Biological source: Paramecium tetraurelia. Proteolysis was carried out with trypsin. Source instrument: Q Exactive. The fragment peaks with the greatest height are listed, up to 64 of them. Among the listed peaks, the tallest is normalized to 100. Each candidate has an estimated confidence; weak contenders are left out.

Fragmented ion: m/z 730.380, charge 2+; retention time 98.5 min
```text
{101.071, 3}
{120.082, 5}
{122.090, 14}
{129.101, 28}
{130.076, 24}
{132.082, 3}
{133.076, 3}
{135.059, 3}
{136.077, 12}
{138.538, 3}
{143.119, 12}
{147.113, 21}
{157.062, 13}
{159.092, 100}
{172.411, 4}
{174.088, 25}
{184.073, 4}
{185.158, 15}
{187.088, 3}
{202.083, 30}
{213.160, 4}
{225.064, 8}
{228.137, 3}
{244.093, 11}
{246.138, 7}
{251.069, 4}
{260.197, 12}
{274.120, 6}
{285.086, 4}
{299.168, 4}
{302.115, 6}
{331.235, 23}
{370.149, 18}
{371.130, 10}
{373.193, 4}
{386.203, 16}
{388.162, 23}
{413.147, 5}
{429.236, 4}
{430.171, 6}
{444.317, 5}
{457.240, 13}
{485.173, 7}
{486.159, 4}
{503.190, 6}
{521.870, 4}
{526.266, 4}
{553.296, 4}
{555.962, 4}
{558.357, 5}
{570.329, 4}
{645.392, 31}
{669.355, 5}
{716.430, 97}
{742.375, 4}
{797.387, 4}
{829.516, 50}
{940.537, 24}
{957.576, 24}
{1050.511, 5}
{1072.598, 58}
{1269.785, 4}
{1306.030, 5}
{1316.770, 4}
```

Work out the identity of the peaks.
147.113 y1; 260.197 y2; 331.235 y3; 444.317 y4; 558.357 y5; 645.392 y6; 716.430 y7; 829.516 y8; 957.576 y9; 1072.598 y10; 202.083 b2; 388.162 b3; 503.190 b4; 129.101 y1-H2O; 940.537 y9-NH3; 184.073 b2-H2O; 370.149 b3-H2O; 371.130 b3-NH3; 485.173 b4-H2O; 486.159 b4-NH3; 174.088 a2; 228.137 int. NI; 244.093 int. DQ; 274.120 int. SW; 302.115 int. WD; 386.203 int. IASN; 430.171 int. WDQ; 101.071 immonium Q; 159.092 immonium W

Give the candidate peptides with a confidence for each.
NSWDQIASNIALK (confidence 99%)

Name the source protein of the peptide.
Clathrin light chain (GSPATT00027861001, A0BE62), residues 132 to 144; the same sequence is also encoded elsewhere (other genes: 2).

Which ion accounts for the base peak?
At m/z 159.092 the ion is immonium W, which denotes the immonium ion of tryptophan.

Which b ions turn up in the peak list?
b2, b3 and b4.

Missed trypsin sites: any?
The peptide contains none.